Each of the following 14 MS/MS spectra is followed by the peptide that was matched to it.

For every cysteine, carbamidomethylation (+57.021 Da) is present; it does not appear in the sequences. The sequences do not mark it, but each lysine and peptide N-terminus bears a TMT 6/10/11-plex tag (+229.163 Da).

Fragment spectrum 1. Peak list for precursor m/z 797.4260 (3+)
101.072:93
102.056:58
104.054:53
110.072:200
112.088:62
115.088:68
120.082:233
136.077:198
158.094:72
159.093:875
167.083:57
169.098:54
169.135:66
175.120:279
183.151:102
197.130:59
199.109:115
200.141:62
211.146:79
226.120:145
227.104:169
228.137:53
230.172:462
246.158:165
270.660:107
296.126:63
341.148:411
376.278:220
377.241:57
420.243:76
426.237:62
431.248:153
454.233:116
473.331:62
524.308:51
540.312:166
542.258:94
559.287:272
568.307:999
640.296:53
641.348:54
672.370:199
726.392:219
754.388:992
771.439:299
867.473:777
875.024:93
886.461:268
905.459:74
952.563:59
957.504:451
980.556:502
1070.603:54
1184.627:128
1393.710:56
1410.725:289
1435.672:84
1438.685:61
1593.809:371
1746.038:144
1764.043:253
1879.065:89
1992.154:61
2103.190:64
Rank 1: SNHWLLPENIADVLPSEAR
How sure: almost certain
Fragment matches:
- Imm-E, 102.056
- Imm-H, 110.072
- Imm-R-NH3, 112.088
- y1-NH3, 158.094
- Imm-W, 159.093
- y1, 175.120
- internal LP-CO, 183.151
- internal PE-CO, 199.109
- internal NI-CO, 200.141
- internal LP, 211.146
- internal PE, 227.104
- internal NI, 228.137
- cleaved tag, 230.172
- y2, 246.158
- internal PEN, 341.148
- b2, 431.248
- internal LPEN, 454.233
- a3, 540.312
- y5-NH3, 542.258
- y5, 559.287
- b3, 568.307
- internal PENIAD, 640.296
- y6, 672.370
- a4, 726.392
- b4, 754.388
- y7, 771.439
- b5, 867.473
- y8, 886.461
- a6, 952.563
- y9, 957.504
- b6, 980.556
- y11, 1184.627
- y13-NH3, 1393.710
- y13, 1410.725

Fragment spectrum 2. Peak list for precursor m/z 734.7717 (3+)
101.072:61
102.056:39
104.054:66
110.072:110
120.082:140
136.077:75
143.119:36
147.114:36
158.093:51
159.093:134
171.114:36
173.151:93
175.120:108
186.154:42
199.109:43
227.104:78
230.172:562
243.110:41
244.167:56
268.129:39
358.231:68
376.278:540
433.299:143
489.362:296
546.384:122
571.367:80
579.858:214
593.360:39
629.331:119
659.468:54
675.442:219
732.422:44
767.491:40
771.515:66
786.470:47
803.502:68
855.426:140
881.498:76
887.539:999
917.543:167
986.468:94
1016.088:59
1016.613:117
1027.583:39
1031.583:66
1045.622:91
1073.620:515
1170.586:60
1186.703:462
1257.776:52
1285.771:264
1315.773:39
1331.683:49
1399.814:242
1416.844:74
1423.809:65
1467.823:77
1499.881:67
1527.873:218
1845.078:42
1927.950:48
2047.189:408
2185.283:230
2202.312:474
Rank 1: QGKDWIVNQWIK
How sure: almost certain
Fragment matches:
- Imm-Q, 101.072
- Imm-W, 159.093
- cleaved tag, 230.172
- internal NQ, 243.110
- b1, 358.231
- y1, 376.278
- y2, 489.362
- y3, 675.442
- y4-NH3, 786.470
- y4, 803.502
- b4, 887.539
- y5, 917.543
- y6, 1016.613
- a5, 1045.622
- b5, 1073.620
- b6, 1186.703
- a7, 1257.776
- b7, 1285.771
- y8, 1315.773
- b8, 1399.814
- a9, 1499.881
- b9, 1527.873
- y11, 1845.078
- parent, 2202.312

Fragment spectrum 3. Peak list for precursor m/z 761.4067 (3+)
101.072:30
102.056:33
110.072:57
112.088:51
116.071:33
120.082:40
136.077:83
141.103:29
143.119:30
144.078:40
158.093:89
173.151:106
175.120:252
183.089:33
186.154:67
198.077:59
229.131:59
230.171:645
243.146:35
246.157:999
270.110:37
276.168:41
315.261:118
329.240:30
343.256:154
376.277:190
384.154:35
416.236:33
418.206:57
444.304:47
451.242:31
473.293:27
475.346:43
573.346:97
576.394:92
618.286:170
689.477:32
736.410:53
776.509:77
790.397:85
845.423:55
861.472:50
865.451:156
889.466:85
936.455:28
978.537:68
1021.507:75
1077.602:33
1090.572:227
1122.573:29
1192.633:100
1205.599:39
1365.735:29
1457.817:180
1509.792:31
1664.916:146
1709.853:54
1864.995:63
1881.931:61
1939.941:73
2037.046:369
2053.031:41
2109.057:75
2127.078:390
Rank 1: ITEYELVDKDAEGDAR
How sure: highly likely
Fragment matches:
- Imm-E, 102.056
- Imm-R-NH3, 112.088
- Imm-Y, 136.077
- y1-NH3, 158.093
- y1, 175.120
- y2-NH3, 229.131
- cleaved tag, 230.171
- y2, 246.157
- a1, 315.261
- b1, 343.256
- y4, 418.206
- b2, 444.304
- internal DK, 473.293
- b3, 573.346
- y6, 618.286
- b4, 736.410
- b5, 865.451
- b6, 978.537
- b7, 1077.602
- y8, 1090.572
- b8, 1192.633
- y9, 1205.599
- b10, 1664.916
- y13, 1709.853
- b12, 1864.995
- y15, 1939.941
- b14, 2037.046

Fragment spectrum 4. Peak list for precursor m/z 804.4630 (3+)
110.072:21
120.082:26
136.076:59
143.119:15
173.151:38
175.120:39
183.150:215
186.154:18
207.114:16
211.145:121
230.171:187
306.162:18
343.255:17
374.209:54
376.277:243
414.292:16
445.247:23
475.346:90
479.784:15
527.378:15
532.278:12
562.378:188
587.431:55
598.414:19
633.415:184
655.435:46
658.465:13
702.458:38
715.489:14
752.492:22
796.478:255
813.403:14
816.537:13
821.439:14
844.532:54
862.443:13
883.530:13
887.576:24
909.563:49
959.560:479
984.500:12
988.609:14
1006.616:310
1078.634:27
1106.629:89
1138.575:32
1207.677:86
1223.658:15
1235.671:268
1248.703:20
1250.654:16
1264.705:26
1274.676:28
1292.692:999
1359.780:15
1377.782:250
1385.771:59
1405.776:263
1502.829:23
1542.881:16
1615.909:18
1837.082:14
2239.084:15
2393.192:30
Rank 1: KAGEDFEGIPIYASVK
How sure: almost certain
Fragment matches:
- Imm-F, 120.082
- Imm-Y, 136.076
- internal IP-CO, 183.150
- internal IP, 211.145
- cleaved tag, 230.171
- internal PIY, 374.209
- y1, 376.277
- internal PIYA, 445.247
- y2, 475.346
- internal PIYAS, 532.278
- y3, 562.378
- b1, 587.431
- y4, 633.415
- b2, 658.465
- b3, 715.489
- y5, 796.478
- a4, 816.537
- b4, 844.532
- y6, 909.563
- b5, 959.560
- y7-H2O, 988.609
- y7, 1006.616
- a6, 1078.634
- b6, 1106.629
- a7, 1207.677
- b7, 1235.671
- a8, 1264.705
- b8-H2O, 1274.676
- b8, 1292.692
- a9, 1377.782
- b9, 1405.776
- b10, 1502.829
- b11, 1615.909

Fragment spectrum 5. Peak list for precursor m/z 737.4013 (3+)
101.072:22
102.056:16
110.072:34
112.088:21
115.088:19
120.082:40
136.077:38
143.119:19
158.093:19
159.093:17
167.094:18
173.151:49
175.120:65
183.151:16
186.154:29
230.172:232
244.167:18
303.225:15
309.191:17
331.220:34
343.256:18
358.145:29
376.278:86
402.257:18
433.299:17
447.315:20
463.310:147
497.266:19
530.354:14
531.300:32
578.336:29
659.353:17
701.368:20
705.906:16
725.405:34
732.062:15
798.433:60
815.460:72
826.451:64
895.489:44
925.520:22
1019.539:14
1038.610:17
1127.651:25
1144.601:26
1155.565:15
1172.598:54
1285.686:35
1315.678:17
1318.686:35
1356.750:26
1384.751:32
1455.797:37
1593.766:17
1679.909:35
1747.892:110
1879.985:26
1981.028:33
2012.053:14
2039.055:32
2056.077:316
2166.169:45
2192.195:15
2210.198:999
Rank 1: TAEGARPMELVTFDSK
How sure: almost certain
Fragment matches:
- Imm-E, 102.056
- Imm-R-NH3, 112.088
- Imm-F, 120.082
- cleaved tag, 230.172
- a1, 303.225
- b1, 331.220
- internal PME, 358.145
- y1, 376.278
- b2, 402.257
- y2, 463.310
- b3, 531.300
- y3, 578.336
- b5, 659.353
- y4, 725.405
- b6-NH3, 798.433
- b6, 815.460
- y5, 826.451
- b7-NH3, 895.489
- y6, 925.520
- y7, 1038.610
- a9, 1144.601
- b9-NH3, 1155.565
- b9, 1172.598
- b10, 1285.686
- a11, 1356.750
- b11, 1384.751
- y13, 1679.909
- b14, 1747.892
- y15, 1879.985
- parent, 2210.198

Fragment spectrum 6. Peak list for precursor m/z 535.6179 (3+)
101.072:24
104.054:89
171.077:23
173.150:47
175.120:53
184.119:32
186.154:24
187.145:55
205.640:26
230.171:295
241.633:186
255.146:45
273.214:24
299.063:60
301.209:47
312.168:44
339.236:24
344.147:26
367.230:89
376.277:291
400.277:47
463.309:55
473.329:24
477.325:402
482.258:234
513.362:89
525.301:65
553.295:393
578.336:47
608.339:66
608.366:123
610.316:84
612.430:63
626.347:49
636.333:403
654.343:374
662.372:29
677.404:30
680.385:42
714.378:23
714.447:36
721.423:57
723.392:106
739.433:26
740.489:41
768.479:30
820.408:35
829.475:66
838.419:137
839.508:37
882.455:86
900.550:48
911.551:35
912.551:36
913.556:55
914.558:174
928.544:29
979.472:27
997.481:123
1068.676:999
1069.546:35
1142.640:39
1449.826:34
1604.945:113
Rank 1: HDATIDDMTK
How sure: almost certain
Fragment matches:
- Imm-M, 104.054
- b1++, 184.119
- cleaved tag, 230.171
- b2++, 241.633
- a1, 339.236
- internal IDD, 344.147
- b1, 367.230
- y1, 376.277
- y2, 477.325
- b2, 482.258
- a3, 525.301
- b3, 553.295
- y3, 608.366
- a4, 626.347
- b4-H2O, 636.333
- b4, 654.343
- y4, 723.392
- y5-H2O, 820.408
- y5, 838.419
- b6, 882.455
- b7-H2O, 979.472
- b7, 997.481

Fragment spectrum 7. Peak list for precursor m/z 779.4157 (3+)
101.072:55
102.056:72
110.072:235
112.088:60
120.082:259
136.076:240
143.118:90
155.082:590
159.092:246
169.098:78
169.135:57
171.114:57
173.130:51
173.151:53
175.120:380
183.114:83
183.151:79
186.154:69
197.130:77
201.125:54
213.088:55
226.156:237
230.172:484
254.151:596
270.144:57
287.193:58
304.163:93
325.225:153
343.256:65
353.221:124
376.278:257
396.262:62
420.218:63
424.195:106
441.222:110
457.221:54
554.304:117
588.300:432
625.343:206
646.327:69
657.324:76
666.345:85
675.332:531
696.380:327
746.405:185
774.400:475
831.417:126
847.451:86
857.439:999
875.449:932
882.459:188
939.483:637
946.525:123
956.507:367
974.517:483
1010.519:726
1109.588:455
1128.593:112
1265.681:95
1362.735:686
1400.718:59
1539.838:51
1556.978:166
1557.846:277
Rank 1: GWDSVTVPGVVAGWAALHER
How sure: almost certain
Fragment matches:
- Imm-E, 102.056
- Imm-H, 110.072
- Imm-R-NH3, 112.088
- internal VA-CO, 143.118
- internal PG, 155.082
- Imm-W, 159.092
- internal VP-CO, 169.135
- internal VA, 171.114
- internal VT-CO, 173.130
- y1, 175.120
- internal VT-H2O, 183.114
- internal VP, 197.130
- internal VT, 201.125
- cleaved tag, 230.172
- internal VPG, 254.151
- b1, 287.193
- y2, 304.163
- internal VPGV, 353.221
- y3-NH3, 424.195
- y3, 441.222
- y4, 554.304
- b3, 588.300
- y5, 625.343
- b4-H2O, 657.324
- b4, 675.332
- y6, 696.380
- a5, 746.405
- b5, 774.400
- a6, 847.451
- b6-H2O, 857.439
- b6, 875.449
- y7, 882.459
- y8, 939.483
- a7, 946.525
- b7-H2O, 956.507
- b7, 974.517
- y9, 1010.519
- y10, 1109.588
- b9, 1128.593
- y12, 1265.681
- y13, 1362.735

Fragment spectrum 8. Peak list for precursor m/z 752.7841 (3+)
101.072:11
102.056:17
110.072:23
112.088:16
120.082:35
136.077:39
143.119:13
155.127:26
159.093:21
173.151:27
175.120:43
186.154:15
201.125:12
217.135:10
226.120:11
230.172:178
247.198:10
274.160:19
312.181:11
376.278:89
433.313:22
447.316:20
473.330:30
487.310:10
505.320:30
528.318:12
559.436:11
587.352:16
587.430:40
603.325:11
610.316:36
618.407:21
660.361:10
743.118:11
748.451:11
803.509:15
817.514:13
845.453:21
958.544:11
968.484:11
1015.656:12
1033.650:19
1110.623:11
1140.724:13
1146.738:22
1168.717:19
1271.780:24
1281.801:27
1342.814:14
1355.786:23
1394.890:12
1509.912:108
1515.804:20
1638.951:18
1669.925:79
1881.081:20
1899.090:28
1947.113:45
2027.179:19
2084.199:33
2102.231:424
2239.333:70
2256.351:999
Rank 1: SKEVLQQAVLDLAVER
How sure: highly likely
Fragment matches:
- Imm-Q, 101.072
- Imm-E, 102.056
- Imm-R-NH3, 112.088
- y1, 175.120
- cleaved tag, 230.172
- y5, 587.352
- b3, 803.509
- b5, 1015.656
- b7, 1271.780
- b8, 1342.814
- parent, 2256.351

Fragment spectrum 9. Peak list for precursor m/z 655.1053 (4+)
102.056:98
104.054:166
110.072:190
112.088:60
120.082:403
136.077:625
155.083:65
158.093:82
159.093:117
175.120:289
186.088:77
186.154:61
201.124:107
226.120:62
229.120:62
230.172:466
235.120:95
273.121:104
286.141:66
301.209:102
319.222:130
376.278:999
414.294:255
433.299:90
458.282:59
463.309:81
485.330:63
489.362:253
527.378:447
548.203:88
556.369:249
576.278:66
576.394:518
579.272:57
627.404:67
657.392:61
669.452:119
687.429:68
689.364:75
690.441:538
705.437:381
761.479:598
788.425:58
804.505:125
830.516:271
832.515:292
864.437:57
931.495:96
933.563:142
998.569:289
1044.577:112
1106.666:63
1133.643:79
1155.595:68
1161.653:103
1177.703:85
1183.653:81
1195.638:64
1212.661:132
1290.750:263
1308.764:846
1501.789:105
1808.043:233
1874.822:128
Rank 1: AIIYAATGNGSVGDYMVESLK
How sure: almost certain
Fragment matches:
- Imm-E, 102.056
- Imm-M, 104.054
- Imm-Y, 136.077
- internal SL, 201.124
- internal VE, 229.120
- cleaved tag, 230.172
- internal TGN, 273.121
- b1, 301.209
- y1, 376.278
- b2, 414.294
- y2, 489.362
- b3, 527.378
- y3, 576.394
- y4-H2O, 687.429
- b4, 690.441
- y4, 705.437
- b5, 761.479
- y5, 804.505
- b6, 832.515
- b7, 933.563
- b10, 1161.653
- y8-H2O, 1195.638
- b14-H2O, 1501.789

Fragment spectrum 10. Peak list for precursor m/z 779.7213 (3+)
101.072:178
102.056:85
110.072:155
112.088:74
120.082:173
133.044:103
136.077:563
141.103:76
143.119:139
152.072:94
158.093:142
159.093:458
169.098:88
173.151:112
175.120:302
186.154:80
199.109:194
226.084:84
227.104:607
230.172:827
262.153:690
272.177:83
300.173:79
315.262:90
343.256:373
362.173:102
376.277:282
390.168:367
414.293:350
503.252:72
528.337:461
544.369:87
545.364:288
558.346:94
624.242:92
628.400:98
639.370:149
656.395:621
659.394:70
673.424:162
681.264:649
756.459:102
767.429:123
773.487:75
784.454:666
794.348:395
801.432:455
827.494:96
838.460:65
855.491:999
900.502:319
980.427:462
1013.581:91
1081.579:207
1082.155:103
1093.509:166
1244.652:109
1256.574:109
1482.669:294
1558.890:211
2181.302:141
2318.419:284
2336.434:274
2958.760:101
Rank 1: LANQQAPEYLWIGCSDSR
How sure: almost certain
Fragment matches:
- Imm-Q, 101.072
- Imm-E, 102.056
- Imm-R-NH3, 112.088
- Imm-C(cam), 133.044
- Imm-Y, 136.077
- internal AP-CO, 141.103
- y1-NH3, 158.093
- Imm-W, 159.093
- internal AP, 169.098
- y1, 175.120
- internal PE-CO, 199.109
- internal PE, 227.104
- cleaved tag, 230.172
- y2, 262.153
- internal LW-CO, 272.177
- internal LW, 300.173
- a1, 315.262
- b1, 343.256
- internal PEY, 390.168
- b2, 414.293
- internal PEYL, 503.252
- b3, 528.337
- y5, 624.242
- a4, 628.400
- b4-NH3, 639.370
- b4, 656.395
- y6, 681.264
- a5, 756.459
- b5-NH3, 767.429
- b5, 784.454
- y7, 794.348
- a6, 827.494
- b6-NH3, 838.460
- b6, 855.491
- y8, 980.427
- b8, 1081.579
- y9, 1093.509
- b9, 1244.652
- y10, 1256.574
- y12, 1482.669

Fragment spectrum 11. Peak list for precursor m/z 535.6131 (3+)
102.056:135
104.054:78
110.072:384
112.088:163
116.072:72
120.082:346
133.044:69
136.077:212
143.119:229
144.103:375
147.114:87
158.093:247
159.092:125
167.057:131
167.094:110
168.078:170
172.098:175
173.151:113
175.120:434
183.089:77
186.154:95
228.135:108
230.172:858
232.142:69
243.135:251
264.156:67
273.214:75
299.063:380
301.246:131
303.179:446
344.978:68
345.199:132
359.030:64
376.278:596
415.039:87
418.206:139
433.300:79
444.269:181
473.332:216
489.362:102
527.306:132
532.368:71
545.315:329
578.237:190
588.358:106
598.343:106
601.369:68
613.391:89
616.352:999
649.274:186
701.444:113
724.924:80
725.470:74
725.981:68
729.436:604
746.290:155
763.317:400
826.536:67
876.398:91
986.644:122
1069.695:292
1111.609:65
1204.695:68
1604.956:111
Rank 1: DVTALINACDAGR
How sure: almost certain
Fragment matches:
- Imm-R-NH3, 112.088
- Imm-C(cam), 133.044
- y1-NH3, 158.093
- y1, 175.120
- cleaved tag, 230.172
- y2, 232.142
- y3, 303.179
- b1, 345.199
- y4, 418.206
- b2, 444.269
- b3-H2O, 527.306
- b3, 545.315
- y5, 578.237
- a4, 588.358
- b4-H2O, 598.343
- b4, 616.352
- y6, 649.274
- a5, 701.444
- b5, 729.436
- y7-NH3, 746.290
- y7, 763.317
- y8, 876.398

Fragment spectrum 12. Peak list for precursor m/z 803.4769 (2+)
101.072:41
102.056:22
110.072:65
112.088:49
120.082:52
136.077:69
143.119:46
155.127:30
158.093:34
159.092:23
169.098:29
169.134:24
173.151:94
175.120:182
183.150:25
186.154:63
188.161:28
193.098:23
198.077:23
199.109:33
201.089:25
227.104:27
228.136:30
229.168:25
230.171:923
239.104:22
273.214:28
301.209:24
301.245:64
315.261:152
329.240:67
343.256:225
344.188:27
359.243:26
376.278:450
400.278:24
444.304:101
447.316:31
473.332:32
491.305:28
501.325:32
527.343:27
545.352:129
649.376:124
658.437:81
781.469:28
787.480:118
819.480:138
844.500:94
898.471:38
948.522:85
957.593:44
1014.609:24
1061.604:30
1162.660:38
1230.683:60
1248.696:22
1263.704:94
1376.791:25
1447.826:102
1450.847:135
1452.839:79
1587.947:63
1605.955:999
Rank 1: ITTIEGIGTDK
How sure: almost certain
Fragment matches:
- Imm-E, 102.056
- internal GIG, 228.136
- cleaved tag, 230.171
- a1, 315.261
- b1, 343.256
- y1, 376.278
- b2, 444.304
- y2, 491.305
- b3-H2O, 527.343
- b3, 545.352
- y4, 649.376
- b4, 658.437
- b5, 787.480
- y6, 819.480
- b6, 844.500
- y7, 948.522
- b7, 957.593
- b8, 1014.609
- y8, 1061.604
- y9, 1162.660
- b10, 1230.683
- y10, 1263.704
- parent, 1605.955

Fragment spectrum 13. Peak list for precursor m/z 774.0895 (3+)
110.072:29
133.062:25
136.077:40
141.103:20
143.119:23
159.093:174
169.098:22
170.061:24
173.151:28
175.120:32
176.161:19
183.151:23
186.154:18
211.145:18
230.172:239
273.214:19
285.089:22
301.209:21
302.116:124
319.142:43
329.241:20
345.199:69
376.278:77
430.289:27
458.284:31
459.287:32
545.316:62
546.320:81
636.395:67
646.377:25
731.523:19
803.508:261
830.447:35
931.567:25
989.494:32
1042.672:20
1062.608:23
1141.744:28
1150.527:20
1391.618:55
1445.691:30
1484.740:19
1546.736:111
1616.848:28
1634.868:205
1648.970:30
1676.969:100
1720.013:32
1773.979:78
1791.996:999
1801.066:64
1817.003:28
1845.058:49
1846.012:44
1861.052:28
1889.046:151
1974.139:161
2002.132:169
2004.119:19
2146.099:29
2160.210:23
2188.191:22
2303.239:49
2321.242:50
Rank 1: TKDQMQKEDPIWN
How sure: almost certain
Fragment matches:
- y1, 133.062
- Imm-W, 159.093
- internal PI-CO, 183.151
- internal PI, 211.145
- cleaved tag, 230.172
- y2-NH3, 302.116
- y2, 319.142
- b3, 803.508
- b4, 931.567
- b5, 1062.608
- a8, 1648.970
- b8, 1676.969
- b9-H2O, 1773.979
- b9, 1791.996
- a10, 1861.052
- b10, 1889.046
- a11, 1974.139
- b11, 2002.132

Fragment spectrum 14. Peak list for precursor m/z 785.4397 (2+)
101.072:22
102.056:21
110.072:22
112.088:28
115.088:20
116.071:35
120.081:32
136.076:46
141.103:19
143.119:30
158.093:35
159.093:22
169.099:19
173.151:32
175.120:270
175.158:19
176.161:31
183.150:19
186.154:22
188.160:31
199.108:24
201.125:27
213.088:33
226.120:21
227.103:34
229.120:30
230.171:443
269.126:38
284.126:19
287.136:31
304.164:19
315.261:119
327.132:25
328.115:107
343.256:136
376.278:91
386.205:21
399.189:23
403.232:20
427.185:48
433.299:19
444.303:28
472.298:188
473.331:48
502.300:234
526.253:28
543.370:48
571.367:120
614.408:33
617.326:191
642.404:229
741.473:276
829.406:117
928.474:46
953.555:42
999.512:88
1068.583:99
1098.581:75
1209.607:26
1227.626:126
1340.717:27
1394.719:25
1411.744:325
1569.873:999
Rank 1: IEVAVPDDVVER
How sure: almost certain
Fragment matches:
- Imm-E, 102.056
- Imm-R-NH3, 112.088
- y1-NH3, 158.093
- y1, 175.120
- internal EV-CO, 201.125
- internal PD, 213.088
- internal EV, 229.120
- cleaved tag, 230.171
- y2-NH3, 287.136
- y2, 304.164
- a1, 315.261
- internal PDD, 328.115
- b1, 343.256
- y3-NH3, 386.205
- y3, 403.232
- internal VPDD, 427.185
- a2, 444.303
- b2, 472.298
- y4, 502.300
- internal PDDVV, 526.253
- a3, 543.370
- b3, 571.367
- a4, 614.408
- y5, 617.326
- b4, 642.404
- b5, 741.473
- y7, 829.406
- y8, 928.474
- b7, 953.555
- y9, 999.512
- b8, 1068.583
- y10, 1098.581
- y11-H2O, 1209.607
- y11, 1227.626
- parent, 1569.873

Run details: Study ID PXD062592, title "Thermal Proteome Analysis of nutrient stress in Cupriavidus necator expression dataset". Sample organism: Cupriavidus necator H16. The study examines how Cupriavidus necator H16 responds to nitrogen limitation, which induces PHA bioplastic production. Cells were grown 48 h in minimal gluconate medium with full or limited ammonium. They were compared by expression proteomics and by TMT-labelled thermal proteome profiling of intact cells across a heat gradient. Digest: trypsin. Data were collected on Q Exactive. Fragment peaks have been charge-reduced to 1+ wherever their charge could be determined.